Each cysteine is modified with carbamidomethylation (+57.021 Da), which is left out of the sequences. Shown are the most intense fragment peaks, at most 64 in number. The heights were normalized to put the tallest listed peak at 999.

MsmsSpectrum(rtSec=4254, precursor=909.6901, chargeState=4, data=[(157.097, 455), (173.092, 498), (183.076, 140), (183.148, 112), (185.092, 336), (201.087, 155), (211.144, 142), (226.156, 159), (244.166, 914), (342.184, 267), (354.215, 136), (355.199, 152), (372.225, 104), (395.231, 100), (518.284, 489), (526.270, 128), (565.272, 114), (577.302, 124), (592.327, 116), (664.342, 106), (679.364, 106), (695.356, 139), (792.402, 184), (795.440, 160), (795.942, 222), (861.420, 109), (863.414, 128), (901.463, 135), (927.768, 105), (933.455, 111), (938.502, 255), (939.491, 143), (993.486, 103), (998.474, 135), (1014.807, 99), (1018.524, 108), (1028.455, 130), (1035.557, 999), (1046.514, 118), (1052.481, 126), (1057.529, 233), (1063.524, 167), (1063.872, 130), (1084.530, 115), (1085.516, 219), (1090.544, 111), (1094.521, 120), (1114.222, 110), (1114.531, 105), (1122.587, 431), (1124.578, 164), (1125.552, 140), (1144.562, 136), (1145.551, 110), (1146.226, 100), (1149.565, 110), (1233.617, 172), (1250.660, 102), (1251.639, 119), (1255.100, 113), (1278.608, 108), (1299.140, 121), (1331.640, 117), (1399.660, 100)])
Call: none found

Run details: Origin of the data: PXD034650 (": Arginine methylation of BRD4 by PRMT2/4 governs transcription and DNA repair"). Source species: Homo sapiens. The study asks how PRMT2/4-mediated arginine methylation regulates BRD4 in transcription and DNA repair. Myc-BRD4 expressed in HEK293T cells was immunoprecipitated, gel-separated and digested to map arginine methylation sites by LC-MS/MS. Conditions of this sample: strain: HEK293T; material: Myc-BRD4 immunoprecipitate gel band; genotype: overexpression of Myc-BRD4. The enzyme used for digestion was trypsin. Instrument and fragmentation method: Orbitrap Fusion Lumos, HCD.